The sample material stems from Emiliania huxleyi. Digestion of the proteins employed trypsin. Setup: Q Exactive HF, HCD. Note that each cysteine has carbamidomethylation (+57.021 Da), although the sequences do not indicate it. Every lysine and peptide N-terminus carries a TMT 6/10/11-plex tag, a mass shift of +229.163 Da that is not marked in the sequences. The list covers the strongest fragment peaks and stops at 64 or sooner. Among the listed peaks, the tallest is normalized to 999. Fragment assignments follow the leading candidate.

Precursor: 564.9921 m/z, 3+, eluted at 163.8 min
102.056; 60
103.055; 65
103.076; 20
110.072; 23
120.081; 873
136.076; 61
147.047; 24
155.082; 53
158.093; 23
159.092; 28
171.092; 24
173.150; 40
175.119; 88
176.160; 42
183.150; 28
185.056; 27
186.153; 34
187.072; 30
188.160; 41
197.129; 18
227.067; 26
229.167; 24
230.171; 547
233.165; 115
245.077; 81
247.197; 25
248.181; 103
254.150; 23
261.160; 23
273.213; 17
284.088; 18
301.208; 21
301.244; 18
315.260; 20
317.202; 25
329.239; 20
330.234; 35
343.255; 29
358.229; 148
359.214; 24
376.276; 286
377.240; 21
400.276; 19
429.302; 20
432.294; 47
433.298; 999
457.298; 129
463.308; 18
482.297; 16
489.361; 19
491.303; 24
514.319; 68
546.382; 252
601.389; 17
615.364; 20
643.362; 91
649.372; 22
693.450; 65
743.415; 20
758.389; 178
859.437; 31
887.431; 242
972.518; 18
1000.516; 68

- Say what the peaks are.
  y1 +K at 376.28 | y2 +G at 433.30 | y3 +L at 546.38 | y4 +F at 693.45 | b1 +Q at 358.23 | b2 +V at 457.30 | b3 +G at 514.32 | b4 +E at 643.36 | b5 +D at 758.39 | b6 +E at 887.43 | b7 +L at 1000.52 | a1 at 330.23 | a2 at 429.30 | a4 at 615.36 | a6 at 859.44 | a7 at 972.52 | internal GE at 187.07 | internal ED-18 at 227.07 | internal LF-28 at 233.17 | internal ED at 245.08 | internal LF at 261.16 | imm(E) at 102.06 | imm(F) at 120.08 | cleaved tag at 230.17

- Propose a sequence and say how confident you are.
  QVGEDELFLGK
Assignment confidence: 0.99

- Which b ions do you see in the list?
  b1, b2, b3, b4, b5, b6 and b7.

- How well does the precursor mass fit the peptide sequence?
  Theory gives m/z 564.9906; the error is then +2.6 ppm.

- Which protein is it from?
  Light harvesting protein (Lhcf62, R1F987), residues 228 to 238; the same sequence is also encoded elsewhere (other genes: 1).